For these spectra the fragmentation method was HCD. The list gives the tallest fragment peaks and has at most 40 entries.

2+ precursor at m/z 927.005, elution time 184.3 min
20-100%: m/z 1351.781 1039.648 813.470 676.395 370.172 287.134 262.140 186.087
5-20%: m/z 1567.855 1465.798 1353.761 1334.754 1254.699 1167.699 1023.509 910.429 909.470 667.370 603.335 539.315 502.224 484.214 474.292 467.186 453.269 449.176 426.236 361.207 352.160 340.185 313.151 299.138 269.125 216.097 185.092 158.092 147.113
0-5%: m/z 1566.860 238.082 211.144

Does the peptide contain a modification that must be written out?
No, there is none to report.

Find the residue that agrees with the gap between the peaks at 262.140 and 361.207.
The difference is 99.067, which corresponds to valine (V), residue mass 99.068.

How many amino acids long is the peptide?
Residues: 17.

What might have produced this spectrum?
  NATTNPSQLLPLELVDK (near certain)

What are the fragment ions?
y1 at 147.113, a2 at 158.092, PS internal at 185.092, b2 at 186.087, LP internal at 211.144, TN internal at 216.097, y2 at 262.140, b3-H2O at 269.125, b3 at 287.134, TNP internal at 313.151, PLE internal at 340.185, y3 at 361.207, b4-H2O at 370.172, PSQL internal at 426.236, LPLE internal at 453.269, y4 at 474.292, b5-H2O at 484.214, b5 at 502.224, PSQLL internal at 539.315, y5 at 603.335, PLELVD internal at 667.370, y12²⁺ at 676.395, y7 at 813.470, b9-NH3 at 910.429, b10-NH3 at 1023.509, y9 at 1039.648, y10 at 1167.699, y12-NH3 at 1334.754, y12 at 1351.781, y14 at 1566.860, y14 iso1 at 1567.855

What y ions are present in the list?
y1, y2, y3, y4, y5, y7, y9, y10, y12 and y14.

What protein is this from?
U6 snRNA-associated Sm-like protein LSm5 (LSM5, Q9Y4Y9), residues 4 to 20.

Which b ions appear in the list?
b2, b3 and b5.